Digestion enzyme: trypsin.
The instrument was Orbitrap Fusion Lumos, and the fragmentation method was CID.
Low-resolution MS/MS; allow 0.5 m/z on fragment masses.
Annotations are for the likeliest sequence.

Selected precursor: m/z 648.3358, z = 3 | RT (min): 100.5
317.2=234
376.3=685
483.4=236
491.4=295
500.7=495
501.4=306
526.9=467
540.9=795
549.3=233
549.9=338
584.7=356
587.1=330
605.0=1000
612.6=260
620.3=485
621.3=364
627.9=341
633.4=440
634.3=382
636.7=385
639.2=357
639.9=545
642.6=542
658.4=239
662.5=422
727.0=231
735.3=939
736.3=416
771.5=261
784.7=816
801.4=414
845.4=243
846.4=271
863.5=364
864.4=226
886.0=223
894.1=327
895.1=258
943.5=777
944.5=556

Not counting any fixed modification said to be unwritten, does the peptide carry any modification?
Yes, modified as follows: a TMT 6/10/11-plex tag on the N-terminus and a TMT 6/10/11-plex tag on K13.

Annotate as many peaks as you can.
y1+ +K(tmt) 376.3; y2+ +D 491.4; y3+ +E 620.3; y4+ +D 735.3; y5+ +Q 863.5; y6++ +H 500.7; y8++ +GD 587.1; b1+ +(tmt)-S 317.2; b4+ +MPL 658.4; b5+ +I 771.5; b7+ +GD 943.5; b8++ +H 540.9; b9++ +Q 605.0; b10++ +D 662.5; b11++ +E 727.0; b12++ +D 784.7; y5-H2O+ 845.4; y5-NH3+ 846.4; y7-H2O++ 549.3; precursor-H2O+++ 642.6; y4+ isotope 736.3; y5+ isotope 864.4; b7+ isotope 944.5

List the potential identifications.
(tmt)-SMPLIGDHQDEDK(tmt)
Certainty: confident

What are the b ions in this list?
b1, b4, b5, b7, b8, b9, b10, b11 and b12.

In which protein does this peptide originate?
Synapsin-1 (Syn1, O88935), residues 391 to 403.

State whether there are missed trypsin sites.
The peptide contains none.